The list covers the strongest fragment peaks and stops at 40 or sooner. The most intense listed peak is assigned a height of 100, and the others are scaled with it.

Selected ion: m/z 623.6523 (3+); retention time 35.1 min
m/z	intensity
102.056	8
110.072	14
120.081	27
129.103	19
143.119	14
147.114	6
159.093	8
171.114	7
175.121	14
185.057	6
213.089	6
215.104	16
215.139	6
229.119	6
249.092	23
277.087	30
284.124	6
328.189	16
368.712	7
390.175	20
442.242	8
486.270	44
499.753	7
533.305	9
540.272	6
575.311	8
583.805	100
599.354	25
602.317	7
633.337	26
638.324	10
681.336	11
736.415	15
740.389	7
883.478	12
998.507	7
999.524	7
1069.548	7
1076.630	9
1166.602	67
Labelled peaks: y1 (175.121); y4 (486.270); y5 (599.354); y6 (736.415); y6^2+ (368.712); y7 (883.478); y7^2+ (442.242); y8 (998.507); y8^2+ (499.753); y9 (1069.548); y10 (1166.602); y10^2+ (583.805); y11^2+ (633.337); y13^2+ (740.389); b2 (277.087); b3 (390.175); b2-64 (213.089); b5-64 (540.272); a2 (249.092); precursor-64^3+ (602.317); internal DV (215.104); internal ID (229.119); internal PAD (284.124); internal IDV (328.189); internal PADFHL (681.336); immonium E (102.056); immonium H (110.072); immonium F (120.081)
Sequence: M(ox)EIDVVPADFHLPVDR
Certainty: 0.99
Other contenders: none close
PTMs: oxidation on M1
Formula: C83H129N21O26S
Calculated monoisotopic mass: 1867.9138 Da
Precursor mass error: +11.4 ppm
Matched intensity: 83%
Cleavages seen: 11 of 15
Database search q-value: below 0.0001
Protein match: Uncharacterized protein (C3Y92_11400, A0A4V0YQX2)
Residues: 1-16
Precursor neutral mass: 1867.935 Da

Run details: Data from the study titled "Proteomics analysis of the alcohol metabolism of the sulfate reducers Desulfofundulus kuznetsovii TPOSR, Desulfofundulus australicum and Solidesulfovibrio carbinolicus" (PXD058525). Sample details: material: cells; genotype: wild type; treatment: electron donor: methanol; dose: 20 mM; medium: sulfate basal medium with cobalt and vitamin B12; time: mid-exponential phase. Protease for the digest: trypsin. Mass spectrometer Orbitrap Exploris 480, fragmentation HCD.